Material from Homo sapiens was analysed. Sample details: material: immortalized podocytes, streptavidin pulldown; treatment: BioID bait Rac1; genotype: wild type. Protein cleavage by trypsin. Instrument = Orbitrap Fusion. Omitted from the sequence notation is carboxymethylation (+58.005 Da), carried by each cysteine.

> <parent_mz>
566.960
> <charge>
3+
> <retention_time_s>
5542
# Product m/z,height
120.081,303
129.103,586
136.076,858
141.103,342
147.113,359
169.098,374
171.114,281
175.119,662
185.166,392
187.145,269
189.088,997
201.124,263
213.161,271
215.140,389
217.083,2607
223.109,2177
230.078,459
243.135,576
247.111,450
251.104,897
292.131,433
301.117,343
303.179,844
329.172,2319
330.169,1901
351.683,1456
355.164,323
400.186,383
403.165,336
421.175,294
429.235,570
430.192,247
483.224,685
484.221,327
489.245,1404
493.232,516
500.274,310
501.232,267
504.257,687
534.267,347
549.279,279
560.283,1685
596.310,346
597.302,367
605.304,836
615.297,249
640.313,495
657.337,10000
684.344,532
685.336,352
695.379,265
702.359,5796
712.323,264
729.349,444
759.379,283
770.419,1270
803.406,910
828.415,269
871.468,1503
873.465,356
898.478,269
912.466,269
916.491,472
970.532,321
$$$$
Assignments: {"141.103": "internal-PA-28", "169.098": "internal-PA", "171.114": "internal-VA", "175.119": "y1", "185.166": "internal-LV-28", "187.145": "internal-TL-28", "189.088": "a2", "201.124": "internal-VT", "213.161": "internal-LV", "215.140": "internal-TL", "217.083": "b2", "230.078": "internal-N(deam)N", "243.135": "internal-EL", "301.117": "internal-AN(deam)N", "303.179": "y2", "329.172": "y6^2", "330.169": "b3", "355.164": "internal-PAGE", "400.186": "internal-VAN(deam)N", "429.235": "b4", "483.224": "internal-PAGEQ", "489.245": "y4", "500.274": "b5", "560.283": "y5", "615.297": "b6", "640.313": "y6-17", "657.337": "y6", "712.323": "b7-17", "729.349": "b7", "770.419": "y7", "828.415": "b8", "871.468": "y8", "970.532": "y9"}
Proposed peptide: SELVAN(deam)NVTLPAGEQR
Confidence: 55%
Lower-ranked matches: SELVANN(deam)VTLPAGEQR - 45%
Protein's organism: Homo sapiens